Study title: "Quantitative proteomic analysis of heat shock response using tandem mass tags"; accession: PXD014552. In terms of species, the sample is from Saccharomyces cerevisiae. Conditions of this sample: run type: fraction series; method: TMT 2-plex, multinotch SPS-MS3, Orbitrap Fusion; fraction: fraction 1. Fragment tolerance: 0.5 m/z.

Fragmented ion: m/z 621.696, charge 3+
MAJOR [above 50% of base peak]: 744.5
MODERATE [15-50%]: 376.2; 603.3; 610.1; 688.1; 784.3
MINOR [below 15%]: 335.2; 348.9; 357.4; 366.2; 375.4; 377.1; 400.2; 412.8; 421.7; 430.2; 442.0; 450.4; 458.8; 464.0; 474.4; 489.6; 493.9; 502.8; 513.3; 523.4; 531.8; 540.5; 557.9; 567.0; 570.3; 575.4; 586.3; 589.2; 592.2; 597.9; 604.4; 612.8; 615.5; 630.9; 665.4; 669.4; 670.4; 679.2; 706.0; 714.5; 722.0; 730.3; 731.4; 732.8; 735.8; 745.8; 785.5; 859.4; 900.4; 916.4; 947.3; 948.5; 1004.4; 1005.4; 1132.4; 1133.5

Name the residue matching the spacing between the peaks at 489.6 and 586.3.
That is a gap of 96.7, so it matches proline (P) (residue mass 97.1).

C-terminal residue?
Lysine (K).

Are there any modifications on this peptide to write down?
Yes - a TMT 6/10/11-plex tag on the N-terminus, a diglycine remnant of ubiquitin on K2 and a TMT 6/10/11-plex tag on K12.

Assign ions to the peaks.
y1 (376.2), y2 (489.6), y3 (586.3), y6++ (430.2), y7++ (458.8), b5 (947.3), b6 (1004.4), b6++ (502.8), b10++ (688.1), b11++ (744.5), y1 iso1 (377.1), b5 iso1 (948.5), b6 iso1 (1005.4)

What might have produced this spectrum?
(+229.16)-AK(+114.04)QFEGVSSPIK(+229.16)
Certainty: 95%

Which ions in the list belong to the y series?
y1, y2, y3, y6 and y7.

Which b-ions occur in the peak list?
b5, b6, b10 and b11.

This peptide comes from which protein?
Ubiquitin-like-specific protease 2 (ULP2, P40537), residues 836 to 847.